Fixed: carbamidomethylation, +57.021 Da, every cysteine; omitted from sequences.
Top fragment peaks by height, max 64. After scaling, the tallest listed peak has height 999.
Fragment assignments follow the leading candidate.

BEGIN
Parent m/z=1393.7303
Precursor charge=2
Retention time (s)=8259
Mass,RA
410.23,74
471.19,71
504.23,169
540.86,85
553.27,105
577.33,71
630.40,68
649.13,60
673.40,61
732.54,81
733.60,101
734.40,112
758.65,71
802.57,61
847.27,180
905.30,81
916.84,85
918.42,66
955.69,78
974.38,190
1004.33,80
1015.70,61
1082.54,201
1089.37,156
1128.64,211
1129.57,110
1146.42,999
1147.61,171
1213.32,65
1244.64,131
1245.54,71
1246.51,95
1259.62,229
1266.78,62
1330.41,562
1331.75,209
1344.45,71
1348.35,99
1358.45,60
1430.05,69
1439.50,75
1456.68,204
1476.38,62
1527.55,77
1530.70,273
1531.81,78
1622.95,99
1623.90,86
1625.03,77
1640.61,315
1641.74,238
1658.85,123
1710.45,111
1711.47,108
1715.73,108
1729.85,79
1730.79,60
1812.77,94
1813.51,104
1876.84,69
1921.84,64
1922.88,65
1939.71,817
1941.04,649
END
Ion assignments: 1146.42 is y11, 1939.71 is y19, 1941.04 is b19, 1330.41 is y13, 1640.61 is b15, 1530.70 is y15, 1641.74 is b15 M+1, 1259.62 is y12, 1128.64 is b10, 1456.68 is b13, 1082.54 is y21-H2O++, 974.38 is y9, 847.27 is b7, 1147.61 is y11 M+1, 504.23 is y4, 1089.37 is y10, 1658.85 is y16, 734.40 is b6, 1129.57 is b10 M+1, 1622.95 is b15-H2O, 1812.77 is b17, 1623.90 is b15-H2O M+1, 732.54 is y6, 1729.85 is y17, 1531.81 is y15 M+1, 1527.55 is b14, 1439.50 is b13-NH3, 577.33 is a5, 1921.84 is y19-H2O, 1730.79 is y17 M+1
Possible sequences:
1. LAQEYEIPLAQTVAIGDGANDLPM(ox)IK (99%)
Mods: oxidation on M24; Formula: C123H200N30O41S; Intensity explained: 70%; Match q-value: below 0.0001; Protein match: Phosphoserine phosphatase (serB, P0AGB1); Position in protein: 256-281; Species: Escherichia coli

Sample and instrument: organism=Escherichia coli. Sample conditions: material: cells. Enzyme: trypsin. Measured on LTQ Orbitrap Elite (CID). Fragments were measured at unit resolution, so match them within 0.5 m/z.